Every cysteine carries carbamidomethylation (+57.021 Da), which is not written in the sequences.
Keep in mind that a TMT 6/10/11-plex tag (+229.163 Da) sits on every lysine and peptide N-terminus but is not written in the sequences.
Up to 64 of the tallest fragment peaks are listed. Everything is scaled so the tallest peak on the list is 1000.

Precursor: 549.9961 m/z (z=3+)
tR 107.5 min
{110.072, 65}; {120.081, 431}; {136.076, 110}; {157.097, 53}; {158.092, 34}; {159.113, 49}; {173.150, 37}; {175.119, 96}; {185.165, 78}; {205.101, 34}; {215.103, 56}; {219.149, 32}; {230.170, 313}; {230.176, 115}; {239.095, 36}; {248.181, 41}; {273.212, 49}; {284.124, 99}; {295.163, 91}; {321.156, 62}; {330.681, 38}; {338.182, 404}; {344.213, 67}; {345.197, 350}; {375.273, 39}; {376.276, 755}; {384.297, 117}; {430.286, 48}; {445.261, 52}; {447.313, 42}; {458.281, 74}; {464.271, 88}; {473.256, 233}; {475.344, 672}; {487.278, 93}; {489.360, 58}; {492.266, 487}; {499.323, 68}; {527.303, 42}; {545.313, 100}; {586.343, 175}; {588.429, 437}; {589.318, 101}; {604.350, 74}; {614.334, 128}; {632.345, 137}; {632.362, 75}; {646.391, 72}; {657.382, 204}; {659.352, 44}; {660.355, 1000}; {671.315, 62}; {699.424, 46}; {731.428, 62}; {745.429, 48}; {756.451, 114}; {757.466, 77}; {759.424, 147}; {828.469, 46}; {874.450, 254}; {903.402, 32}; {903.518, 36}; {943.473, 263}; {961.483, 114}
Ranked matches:
  DFPAVDSVLVK, probability 99%
PTMs: only the fixed ones | Chemical formula: C71[13C]8H128N14[15N]2O21 | Theoretical neutral mass: 1646.9649 Da | Error: +0.9 ppm | Bonds covered: 10 of 10 | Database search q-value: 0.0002 | Source protein: E3 ubiquitin-protein ligase HECTD3 (HECTD3, Q5T447) | Position in protein: 637-647 | Observed mass: 1646.966 Da
Matched peaks: F immonium at 120.081; int(VD) at 215.103; intact tag at 230.170; b_1 at 345.197; y_1 at 376.276; a_2 at 464.271; y_2 at 475.344; b_2 at 492.266; y_3 at 588.429; b_3 at 589.318; a_4 at 632.362; b_4 at 660.355; a_5 at 731.428; b_5 at 759.424; b_6 at 874.450; b_7-H2O at 943.473; b_7 at 961.483

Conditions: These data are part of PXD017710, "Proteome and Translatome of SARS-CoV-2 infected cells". Material from Homo sapiens was analysed. Proteins were proteolysed with trypsin. These are HCD spectra acquired on Q Exactive HF.